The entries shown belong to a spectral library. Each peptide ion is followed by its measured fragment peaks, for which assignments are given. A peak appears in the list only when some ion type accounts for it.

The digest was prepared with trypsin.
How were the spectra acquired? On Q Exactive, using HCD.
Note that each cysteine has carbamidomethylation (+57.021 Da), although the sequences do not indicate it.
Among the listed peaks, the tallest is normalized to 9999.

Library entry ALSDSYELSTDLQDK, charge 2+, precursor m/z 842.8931
1) 129.101 ... 962 <y1-H2O>
2) 130.085 ... 423 <y1-NH3>
3) 136.075 ... 1902 <imm. Y>
4) 147.112 ... 1153 <y1>
5) 157.133 ... 9999 <a2>
6) 173.128 ... 388 <int. LS-CO>
7) 175.070 ... 391 <int. SD-CO>
8) 185.127 ... 5331 <b2>
9) 201.122 ... 931 <int. LS>
10) 203.065 ... 1516 <int. SD>
11) 223.106 ... 1120 <int. SY-CO>
12) 229.117 ... 240 <int. DL>
13) 242.149 ... 792 <int. LQ>
14) 244.091 ... 390 <int. QD>
15) 251.101 ... 927 <int. SY>
16) 254.149 ... 432 <b3-H2O>
17) 262.139 ... 1808 <y2>
18) 272.087 ... 1111 <int. SDS-H2O>
19) 272.158 ... 1171 <b3>
20) 290.097 ... 1606 <int. SDS>
21) 293.112 ... 740 <int. YE>
22) 304.115 ... 624 <int. STD>
23) 357.175 ... 492 <int. DLQ>
24) 369.176 ... 594 <b4-H2O>
25) 372.186 ... 1060 <y3-H2O>
26) 373.169 ... 1546 <y3-NH3>
27) 380.142 ... 826 <int. SYE>
28) 387.185 ... 669 <b4>
29) 390.196 ... 1943 <y3>
30) 417.197 ... 936 <int. LSTD>
31) 456.210 ... 510 <b5-H2O>
32) 474.220 ... 494 <b5>
33) 493.225 ... 417 <int. SYEL>
34) 503.280 ... 2798 <y4>
35) 618.307 ... 1471 <y5>
36) 719.353 ... 1959 <y6>
37) 806.383 ... 5429 <y7>
38) 919.466 ... 3513 <y8>
39) 1030.499 ... 831 <y9-H2O>
40) 1048.511 ... 2617 <y9>
41) 1211.568 ... 1506 <y10>
42) 1298.603 ... 1517 <y11>
43) 1500.654 ... 1571 <y13>
Certainty: 0.99

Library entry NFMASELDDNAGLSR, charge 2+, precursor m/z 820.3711
1) 120.080 ... 9999 <imm. F>
2) 175.118 ... 4128 <y1>
3) 234.122 ... 6193 <a2>
4) 262.117 ... 4786 <b2>
5) 393.156 ... 3988 <b3>
6) 617.336 ... 2319 <y6>
7) 732.358 ... 1568 <y7>
8) 847.388 ... 2090 <y8>
9) 960.470 ... 1906 <y9>
10) 1089.513 ... 1878 <y10>
11) 1176.538 ... 3000 <y11>
12) 1247.574 ... 2880 <y12>
13) 1360.590 ... 1405 <b13-H2O>
Certainty: 0.99

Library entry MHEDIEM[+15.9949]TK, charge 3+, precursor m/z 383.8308
1) 74.060 ... 1131 <y1^2>
2) 84.044 ... 1749 <imm. E-H2O>
3) 84.081 ... 2158 <imm. K-NH3>
4) 86.096 ... 9999 <imm. L/I>
5) 102.055 ... 2396 <imm. E>
6) 104.052 ... 925 <imm. M>
7) 110.071 ... 1709 <imm. H>
8) 129.101 ... 2478 <y1-H2O>
9) 130.086 ... 1470 <y1-NH3>
10) 147.112 ... 2162 <y1>
11) 230.148 ... 521 <y2-H2O>
12) 248.159 ... 744 <y2>
13) 269.104 ... 1927 <b2>
14) 364.120 ... 193 <int. HED-H2O>
15) 382.134 ... 554 <int. HED>
16) 395.195 ... 713 <y3>
17) 398.146 ... 332 <b3>
18) 506.222 ... 253 <y4-H2O>
19) 513.175 ... 1044 <b4>
Certainty: 0.90